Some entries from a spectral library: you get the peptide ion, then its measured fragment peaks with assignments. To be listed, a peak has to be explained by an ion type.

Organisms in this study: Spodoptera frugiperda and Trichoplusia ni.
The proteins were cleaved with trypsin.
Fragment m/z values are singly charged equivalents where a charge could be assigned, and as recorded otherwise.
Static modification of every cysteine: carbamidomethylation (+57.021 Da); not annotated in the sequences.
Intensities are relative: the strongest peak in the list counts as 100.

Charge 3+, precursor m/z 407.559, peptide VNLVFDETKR
120.08	45	imm F
175.12	44	y1+
197.09	7	b2-NH3+
214.12	11	b2+
310.18	8	b3-NH3+
398.21	23	y6++
447.74	5	y7++
533.31	27	y4+
648.33	45	y5+
795.40	100	y6+
894.47	23	y7+
Match confidence: 99%

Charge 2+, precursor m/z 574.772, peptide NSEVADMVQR
174.09	5	a2+
175.12	21	y1+
184.07	3	b2-H2O+
202.08	31	b2+
286.15	3	y2-NH3+
303.18	5	y2+
313.11	14	b3-H2O+
314.10	7	b3-NH3+
331.13	26	b3+
402.25	4	y3+
533.28	35	y4+
648.31	32	y5+
719.35	100	y6+
818.43	62	y7+
947.46	36	y8+
1034.50	5	y9+
Match confidence: 99%

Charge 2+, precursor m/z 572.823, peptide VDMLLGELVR
175.12	4	y1+
185.16	2	internal-LV-CO
187.11	4	a2+
213.16	3	internal-LV
215.10	20	b2+
217.14	10	internal-ML-CO
245.13	3	internal-ML
247.07	3	internal-DM
300.15	3	internal-LGE
328.14	3	b3-H2O+
342.20	2	internal-ELV
346.14	23	b3+
360.16	8	internal-DML
387.27	3	y3+
431.23	3	a4+
459.23	4	b4+
686.42	100	y6+
799.50	47	y7+
930.54	30	y8+
1045.57	29	y9+
Match confidence: 99%

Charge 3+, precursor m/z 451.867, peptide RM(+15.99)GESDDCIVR
133.04	12	imm C(cam)
158.09	12	y1-NH3+
175.12	76	y1+
274.19	100	y2+
387.27	98	y3+
426.21	15	b4-CH4SO+
490.21	52	b4+
547.31	90	y4+
577.24	12	b5+
628.27	10	b6-CH4SO+
662.33	58	y5+
743.30	35	b7-CH4SO+
949.32	23	b8-H2O+
Match confidence: 99%

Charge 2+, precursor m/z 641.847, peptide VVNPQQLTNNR
171.15	23	a2+
175.12	25	y1+
199.14	19	b2+
226.12	5	internal-PQ
485.76	20	y8++
486.26	22	y8++ isotope
504.26	10	y4+
617.34	8	y5+
745.40	34	y6+
873.45	8	y7+
970.51	100	y8+
Match confidence: 99%